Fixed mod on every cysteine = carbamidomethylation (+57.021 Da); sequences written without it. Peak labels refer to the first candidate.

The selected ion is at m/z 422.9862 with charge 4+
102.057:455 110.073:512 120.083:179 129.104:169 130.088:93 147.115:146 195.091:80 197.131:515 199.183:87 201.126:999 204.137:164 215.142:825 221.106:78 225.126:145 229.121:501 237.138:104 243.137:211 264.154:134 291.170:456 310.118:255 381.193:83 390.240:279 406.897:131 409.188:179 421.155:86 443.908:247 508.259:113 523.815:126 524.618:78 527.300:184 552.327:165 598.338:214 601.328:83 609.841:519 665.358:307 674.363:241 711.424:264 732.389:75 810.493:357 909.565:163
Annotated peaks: 147.115 y1 +K, 204.137 y2 +G, 291.170 y3 +S, 390.240 y4 +V, 527.300 y5 +H, 264.154 y5(2+), 598.338 y6 +A, 711.424 y7 +L, 810.493 y8 +V, 909.565 y9 +V, 523.815 y10(2+) +H, 552.327 y11(2+) +G, 609.841 y12(2+) +N[Deamidated], 406.897 y12(3+), 674.363 y13(2+) +E, 229.121 b2 +VE, 129.104 y1-H2O, 130.088 y1-NH3, 601.328 y12-NH3(2+), 665.358 y13-H2O(2+), 201.126 a2, 195.091 GH internal, 215.142 EL-CO internal, 225.126 EL-H2O internal, 237.138 HV internal, 243.137 EL internal, 310.118 N[Deamidated]GH internal, 381.193 HVSG internal, 409.188 N[Deamidated]GHV internal, 102.057 imm(E), 110.073 imm(H)
Peptide call: VELEN[Deamidated]GHVVLAHVSGK 98%
Mods: deamidation on N5; Formula: C74H121N21O24; Explained intensity: 85%; From protein: Translation initiation factor IF-1 (infA, A0A2R7ZU24); Protein's organism: Carnobacterium divergens; Observed mass: 1687.916 Da; Order taken from the database: V1-E2

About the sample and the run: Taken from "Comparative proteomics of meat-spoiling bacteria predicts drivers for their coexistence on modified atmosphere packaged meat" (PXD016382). Enzyme: trypsin. Acquired on Q Exactive HF-X with HCD.